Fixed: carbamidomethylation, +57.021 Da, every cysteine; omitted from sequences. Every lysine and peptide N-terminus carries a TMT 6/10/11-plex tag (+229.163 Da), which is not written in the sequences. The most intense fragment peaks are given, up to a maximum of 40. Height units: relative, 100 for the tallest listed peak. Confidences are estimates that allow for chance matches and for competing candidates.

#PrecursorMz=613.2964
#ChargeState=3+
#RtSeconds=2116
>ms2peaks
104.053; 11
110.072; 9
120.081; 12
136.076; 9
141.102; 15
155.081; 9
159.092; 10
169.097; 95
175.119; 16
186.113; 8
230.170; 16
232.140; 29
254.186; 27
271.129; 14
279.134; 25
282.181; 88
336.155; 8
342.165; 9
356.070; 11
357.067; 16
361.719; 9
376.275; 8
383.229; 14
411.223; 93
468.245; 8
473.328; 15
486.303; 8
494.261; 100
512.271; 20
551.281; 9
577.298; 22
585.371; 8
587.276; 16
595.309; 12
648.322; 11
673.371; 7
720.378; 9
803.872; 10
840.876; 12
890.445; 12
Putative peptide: MCLSGMWRPEEGR
Assignment confidence: high
PTMs: only the fixed ones | Molecular formula: C74[13C]4H125N22[15N]O22S3 | Monoisotopic mass: 1836.8636 Da | Neutral mass: 1836.867 Da
Assignments: 104.053 is immonium M, 159.092 is immonium W, 175.119 is y1, 230.170 is whole tag, 232.140 is y2, 587.276 is y5, 803.872 is b11(2+)

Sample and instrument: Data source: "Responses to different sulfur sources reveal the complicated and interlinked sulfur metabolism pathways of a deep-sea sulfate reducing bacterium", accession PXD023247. The biological source of the sample is Oceanidesulfovibrio marinus. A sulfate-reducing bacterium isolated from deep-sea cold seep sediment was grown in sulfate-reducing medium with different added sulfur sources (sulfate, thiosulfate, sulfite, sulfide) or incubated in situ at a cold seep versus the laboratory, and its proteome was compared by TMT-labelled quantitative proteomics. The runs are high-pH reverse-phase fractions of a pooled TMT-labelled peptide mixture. The sample: run type: fraction series; strain: CS1; material: cells. Proteolysis was carried out with trypsin. Fragmentation: HCD; instrument: Q Exactive Plus.